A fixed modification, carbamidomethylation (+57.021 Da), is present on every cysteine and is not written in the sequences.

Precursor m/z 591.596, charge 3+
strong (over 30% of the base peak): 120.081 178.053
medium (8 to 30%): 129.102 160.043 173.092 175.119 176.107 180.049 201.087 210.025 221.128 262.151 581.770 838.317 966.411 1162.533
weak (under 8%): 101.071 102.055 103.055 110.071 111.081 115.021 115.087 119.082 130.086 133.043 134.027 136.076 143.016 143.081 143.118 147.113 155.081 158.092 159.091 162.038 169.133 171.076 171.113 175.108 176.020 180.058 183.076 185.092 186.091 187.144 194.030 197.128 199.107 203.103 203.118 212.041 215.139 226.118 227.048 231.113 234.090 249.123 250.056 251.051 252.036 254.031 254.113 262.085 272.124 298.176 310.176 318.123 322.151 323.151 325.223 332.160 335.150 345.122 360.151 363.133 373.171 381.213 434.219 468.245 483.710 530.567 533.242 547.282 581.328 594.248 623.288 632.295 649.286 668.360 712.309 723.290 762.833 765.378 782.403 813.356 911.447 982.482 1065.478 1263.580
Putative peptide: FTTCTPVKDECVCR (prob. 0.99)
Elemental formula: C72H117N21O25S3; Bond coverage: 13 of 13; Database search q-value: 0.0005; Stretches of unproven order: none
Ion assignments:
- 120.081: immonium F
- 221.128: a_2
- 1162.533: y_9
- 581.770: y_9++
- 838.317: y_6
- 966.411: y_7
- 175.119: y_1
- 723.290: y_5
- 762.833: y_12++
- 231.113: b_2-H2O
- 249.123: b_2
- 133.043: immonium C(cam)
- 483.710: y_7++
- 102.055: immonium E
- 632.295: y_10++
- 594.248: y_4
- 813.356: y_13++
- 712.309: y_11++
- 1065.478: y_8
- 158.092: y_1-NH3
- 363.133: int TTC
- 335.150: y_2
- 1263.580: y_10
- 533.242: y_8++
- 332.160: b_3-H2O
- 623.288: y_10-H2O++
- 325.223: int PVK
- 373.171: int KDE
- 434.219: y_3
- 318.123: y_2-NH3
- 345.122: int TTC-H2O
- 298.176: int TPV

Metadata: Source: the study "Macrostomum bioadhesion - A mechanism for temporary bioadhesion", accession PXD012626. The sample originates from Macrostomum lignano. Sample conditions: strain: DV1; material: adhesive footprints. Digested with trypsin. Acquisition: HCD on Q Exactive.